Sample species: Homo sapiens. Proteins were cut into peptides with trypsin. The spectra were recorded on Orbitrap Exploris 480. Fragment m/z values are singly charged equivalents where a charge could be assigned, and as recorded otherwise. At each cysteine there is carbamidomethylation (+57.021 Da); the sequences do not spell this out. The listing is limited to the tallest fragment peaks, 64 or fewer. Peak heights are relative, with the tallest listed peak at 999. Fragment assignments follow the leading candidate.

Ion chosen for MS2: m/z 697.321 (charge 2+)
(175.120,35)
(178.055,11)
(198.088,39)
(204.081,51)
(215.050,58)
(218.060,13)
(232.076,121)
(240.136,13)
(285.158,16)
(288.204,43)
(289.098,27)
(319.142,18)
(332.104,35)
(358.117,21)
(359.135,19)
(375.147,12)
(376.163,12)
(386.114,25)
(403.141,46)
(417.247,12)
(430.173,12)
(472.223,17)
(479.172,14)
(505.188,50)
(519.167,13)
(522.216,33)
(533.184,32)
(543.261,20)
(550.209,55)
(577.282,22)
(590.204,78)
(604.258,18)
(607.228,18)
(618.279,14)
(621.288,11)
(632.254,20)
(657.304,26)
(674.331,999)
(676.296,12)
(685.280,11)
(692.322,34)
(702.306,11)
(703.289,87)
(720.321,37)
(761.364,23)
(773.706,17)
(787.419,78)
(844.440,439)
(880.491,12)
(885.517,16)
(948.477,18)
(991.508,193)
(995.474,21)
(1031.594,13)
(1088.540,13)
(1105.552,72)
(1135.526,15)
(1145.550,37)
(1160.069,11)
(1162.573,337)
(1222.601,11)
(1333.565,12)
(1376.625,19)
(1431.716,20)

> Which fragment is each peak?
175.120: y1 +R
288.204: y2 +L
417.247: y3 +E
577.282: y4 +C
674.331: y5 +P
787.419: y6 +I
844.440: y7 +G
991.508: y8 +F
1105.552: y9 +N
1162.573: y10 +G
232.076: b2 +AC
289.098: b3 +G
403.141: b4 +N
550.209: b5 +F
607.228: b6 +G
720.321: b7 +I
657.304: y5-17
1145.550: y10-17
386.114: b4-17
533.184: b5-17
590.204: b6-17
702.306: b7-18
703.289: b7-17
204.081: a2
375.147: a4
522.216: a5
692.322: a7
218.060: internal CG
319.142: internal GNF
332.104: internal CGN
376.163: internal GNFG
479.172: internal CGNF

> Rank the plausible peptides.
ACGNFGIPCELR (prob. 99%)